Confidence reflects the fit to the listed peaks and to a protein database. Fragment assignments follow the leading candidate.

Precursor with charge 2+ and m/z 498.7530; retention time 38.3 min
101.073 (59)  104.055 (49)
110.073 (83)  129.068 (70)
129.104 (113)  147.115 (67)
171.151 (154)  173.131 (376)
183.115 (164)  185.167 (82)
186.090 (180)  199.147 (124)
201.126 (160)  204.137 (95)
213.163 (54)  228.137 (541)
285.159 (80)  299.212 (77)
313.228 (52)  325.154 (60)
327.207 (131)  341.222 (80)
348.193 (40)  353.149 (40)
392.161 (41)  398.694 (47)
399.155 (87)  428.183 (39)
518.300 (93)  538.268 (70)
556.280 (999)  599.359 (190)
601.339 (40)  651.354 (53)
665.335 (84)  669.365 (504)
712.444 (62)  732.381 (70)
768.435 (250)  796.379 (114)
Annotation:
ion	m/z
y1 +K	147.115
y3 +SN	348.193
y5 +GL	518.300
y6 +M[Oxidation]	665.335
y7 +M	796.379
y7^2	398.694
b2 +SL	201.126
y1-18	129.104
y6-64	601.339
y7-64	732.381
b2-18	183.115
a2	173.131
imm. M	104.055
Candidate: SLMM[Oxidation]GLSNK [98%]
Molecular formula: C40H73N11O14S2 | Calculated monoisotopic mass: 995.4780 Da | Intensity explained: 25% | Bond coverage: 5 of 8 | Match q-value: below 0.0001 | Order not fixed by the main ion series: S1-L2, G5-L6, S7-N8

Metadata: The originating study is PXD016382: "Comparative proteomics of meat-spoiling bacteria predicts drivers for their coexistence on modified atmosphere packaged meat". Sample conditions: material: bacterial cells; medium: meat simulation medium; time: exponential growth phase. The protease used was trypsin. Which instrument and fragmentation? Q Exactive HF-X and HCD.